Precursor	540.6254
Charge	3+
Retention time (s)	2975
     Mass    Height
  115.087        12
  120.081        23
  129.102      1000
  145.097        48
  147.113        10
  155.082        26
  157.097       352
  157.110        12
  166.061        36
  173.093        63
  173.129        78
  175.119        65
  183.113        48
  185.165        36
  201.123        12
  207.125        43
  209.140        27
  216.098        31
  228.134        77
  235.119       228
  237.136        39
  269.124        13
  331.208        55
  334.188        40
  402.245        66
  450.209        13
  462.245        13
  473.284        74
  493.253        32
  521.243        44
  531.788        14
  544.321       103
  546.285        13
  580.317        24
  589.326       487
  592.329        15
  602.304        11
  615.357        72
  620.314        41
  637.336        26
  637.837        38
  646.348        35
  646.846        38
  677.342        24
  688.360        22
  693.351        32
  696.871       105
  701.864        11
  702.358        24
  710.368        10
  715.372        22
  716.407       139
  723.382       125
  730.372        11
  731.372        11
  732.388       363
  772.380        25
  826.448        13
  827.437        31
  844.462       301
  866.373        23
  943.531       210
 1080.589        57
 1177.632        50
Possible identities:
1. GVATNPHVQTAAAAGVR: 0.99
Molecular formula: C68H114N24O22; Calculated mass: 1618.8540 Da; Error: +0.3 ppm; Explained intensity: 88%; Protein's organism: Nematostella vectensis; Precursor neutral mass: 1618.854 Da; Order taken from the database: G1-V2, G15-V16
Identified fragments: 175.119: y1 | 331.208: y3 | 402.245: y4 | 473.284: y5 | 544.321: y6 | 615.357: y7 | 716.407: y8 | 844.462: y9 | 943.531: y10 | 1080.589: y11 | 1177.632: y12 | 589.326: y12²⁺ | 646.348: y13²⁺ | 696.871: y14²⁺ | 732.388: y15²⁺ | 157.097: b2 | 228.134: b3 | 677.342: b7 | 723.382: b16²⁺ | 157.110: y1-H2O | 826.448: y9-H2O | 827.437: y9-NH3 | 580.317: y12-H2O²⁺ | 637.336: y13-H2O²⁺ | 637.837: y13-NH3²⁺ | 688.360: y14-NH3²⁺ | 129.102: a2 | 145.097: int(AT-CO) | 155.082: int(AT-H2O) | 173.093: int(AT) | 207.125: int(PH-CO) | 209.140: int(HV-CO) | 216.098: int(TN) | 235.119: int(PH) | 237.136: int(HV) | 334.188: int(PHV) | 450.209: int(TNPH) | 462.245: int(PHVQ) | 646.846: y13²⁺ 13C

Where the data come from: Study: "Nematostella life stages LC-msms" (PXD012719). The sample analysed here came from Nematostella vectensis. For digestion, trypsin was used. Fragmentation: HCD; instrument: Q Exactive.